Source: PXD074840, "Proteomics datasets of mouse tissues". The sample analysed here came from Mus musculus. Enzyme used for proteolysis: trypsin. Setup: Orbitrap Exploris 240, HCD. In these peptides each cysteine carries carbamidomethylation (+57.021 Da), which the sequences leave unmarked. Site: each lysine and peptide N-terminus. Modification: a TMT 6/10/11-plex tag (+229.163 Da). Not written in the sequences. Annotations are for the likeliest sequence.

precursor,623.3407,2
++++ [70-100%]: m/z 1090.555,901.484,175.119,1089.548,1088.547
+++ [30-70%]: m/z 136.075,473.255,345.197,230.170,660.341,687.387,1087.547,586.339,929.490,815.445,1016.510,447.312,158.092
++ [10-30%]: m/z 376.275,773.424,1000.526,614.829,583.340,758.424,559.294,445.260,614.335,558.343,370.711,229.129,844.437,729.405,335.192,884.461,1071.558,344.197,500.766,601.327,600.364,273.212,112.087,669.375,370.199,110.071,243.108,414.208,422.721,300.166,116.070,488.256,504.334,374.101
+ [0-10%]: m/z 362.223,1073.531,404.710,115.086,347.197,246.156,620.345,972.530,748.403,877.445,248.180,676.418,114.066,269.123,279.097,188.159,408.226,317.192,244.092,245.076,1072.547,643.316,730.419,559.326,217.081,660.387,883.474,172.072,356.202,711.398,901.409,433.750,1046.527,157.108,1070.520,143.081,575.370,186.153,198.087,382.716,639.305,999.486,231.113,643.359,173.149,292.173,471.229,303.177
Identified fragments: [(175.119, "y1 +R"), (246.156, "y2 +A"), (317.192, "y3 +A"), (488.256, "y5 +GN"), (559.294, "y6 +A"), (660.341, "y7 +T"), (773.424, "y8 +I"), (901.484, "y9 +Q"), (345.197, "b1 +D"), (473.255, "b2 +Q"), (586.339, "b3 +I"), (687.387, "b4 +T"), (758.424, "b5 +A"), (815.445, "b6 +G"), (929.490, "b7 +N"), (1000.526, "b8 +A"), (1071.558, "b9 +A"), (157.108, "y1-H2O"), (158.092, "y1-NH3"), (229.129, "y2-NH3"), (300.166, "y3-NH3"), (414.208, "y4-NH3"), (471.229, "y5-NH3"), (643.316, "y7-NH3"), (883.474, "y9-H2O"), (884.461, "y9-NH3"), (669.375, "b4-H2O"), (445.260, "a2"), (558.343, "a3"), (972.530, "a8"), (614.335, "precursor-H2O^2"), (614.829, "precursor-NH3^2"), (115.086, "internal-AA-CO"), (143.081, "internal-AA"), (172.072, "internal-GN"), (243.108, "internal-AGN"), (112.087, "R-NH3 immonium"), (230.170, "whole tag")]
Match: DQITAGNAAR (confidence 0.99)
Formula: C48[13C]4H89N16[15N]O18
Intensity explained: 51%
Bond coverage: 9 of 9
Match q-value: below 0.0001
From protein: Bifunctional phosphoribosylaminoimidazole carboxylase/phosphoribosylaminoimidazole succinocarboxamide synthetase (Paics, Q9DCL9)
Organism: Mus musculus
Residues the ladder does not order: none